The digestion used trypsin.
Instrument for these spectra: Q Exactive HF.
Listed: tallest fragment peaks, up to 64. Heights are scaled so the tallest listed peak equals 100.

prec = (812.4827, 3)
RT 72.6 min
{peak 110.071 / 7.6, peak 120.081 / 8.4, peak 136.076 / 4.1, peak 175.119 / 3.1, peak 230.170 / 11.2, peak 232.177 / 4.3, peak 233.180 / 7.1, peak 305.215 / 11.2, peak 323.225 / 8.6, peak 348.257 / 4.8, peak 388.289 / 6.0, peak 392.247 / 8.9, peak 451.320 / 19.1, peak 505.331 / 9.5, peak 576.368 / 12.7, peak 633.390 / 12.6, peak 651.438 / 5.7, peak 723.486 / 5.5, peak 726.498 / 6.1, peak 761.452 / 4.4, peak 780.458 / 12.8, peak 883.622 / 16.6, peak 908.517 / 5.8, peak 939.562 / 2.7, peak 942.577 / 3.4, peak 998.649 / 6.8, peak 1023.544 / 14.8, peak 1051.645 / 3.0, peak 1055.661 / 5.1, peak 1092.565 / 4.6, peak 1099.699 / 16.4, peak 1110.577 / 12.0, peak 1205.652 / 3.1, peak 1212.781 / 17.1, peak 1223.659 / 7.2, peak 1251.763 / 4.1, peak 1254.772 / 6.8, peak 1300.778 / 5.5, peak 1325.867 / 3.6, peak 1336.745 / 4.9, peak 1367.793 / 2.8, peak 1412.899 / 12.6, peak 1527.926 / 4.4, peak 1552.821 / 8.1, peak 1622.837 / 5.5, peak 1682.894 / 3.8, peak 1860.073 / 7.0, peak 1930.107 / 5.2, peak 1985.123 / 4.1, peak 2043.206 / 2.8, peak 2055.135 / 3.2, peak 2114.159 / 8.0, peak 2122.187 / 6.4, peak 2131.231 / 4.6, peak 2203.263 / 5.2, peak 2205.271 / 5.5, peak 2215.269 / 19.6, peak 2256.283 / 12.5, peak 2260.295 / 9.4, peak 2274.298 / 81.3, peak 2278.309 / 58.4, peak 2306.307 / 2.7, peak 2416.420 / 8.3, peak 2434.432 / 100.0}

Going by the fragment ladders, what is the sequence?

The precursor ion at m/z 812.4827 carries charge 3+, so its neutral mass is 2434.426 Da.

y series, reading in from the C-terminus, initial value water plus a proton (19.018):
y1 451.320: +432.302 = K(+304.21)
y2 883.622: +432.302 = K(+304.21)
y3 998.649: +115.027 = D
y4 1099.699: +101.050 = T
y5 1212.781: +113.082 = L/I
y6 1325.867: +113.086 = L/I
y7 1412.899: +87.032 = S
y8 1527.926: +115.027 = D
y(n) 1860.073: +332.147 = unidentified residues
Subtracting the last y ion from MH+: 575.36 = unidentified residues

b fragments, read from the N-terminus, starting with one proton (1.007):
b1 392.247: +391.240 = S with the terminal +304.21
b2 505.331: +113.084 = L/I
b3 576.368: +71.037 = A
b4 633.390: +57.022 = G
b5 780.458: +147.068 = F
b6 908.517: +128.059 = Q
b7 1023.544: +115.027 = D
b8 1110.577: +87.033 = S
b9 1223.659: +113.082 = L/I
b10 1336.745: +113.086 = L/I
b12 1552.821: +216.076 = a gap, perhaps D + T, or E + S
b13 1985.123: +432.302 = K(+304.21)
Gap between the last b ion and the whole peptide (MH+, less water): 432.30 = K(+304.21)

The match is the peptide (tmtpro)-SLAGFQDSILTDK(tmtpro)K(tmtpro). Its calculated mass is 2434.425 Da. Caveat: nothing in these steps tells L from I.

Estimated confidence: high, 99%
Fragment annotation:
451.320 y1
1212.781 y5
883.622 y2
1099.699 y4
1023.544 b7
780.458 b5
576.368 b3
1412.899 y7
633.390 b4
1110.577 b8
305.215 cleaved tag
505.331 b2
392.247 b1
120.081 F immonium
1552.821 b12
1223.659 b9
1860.073 y11
998.649 y3
908.517 b6
1336.745 b10
1092.565 b8-H2O
1527.926 y8
1985.123 b13
1325.867 y6
1205.652 b9-H2O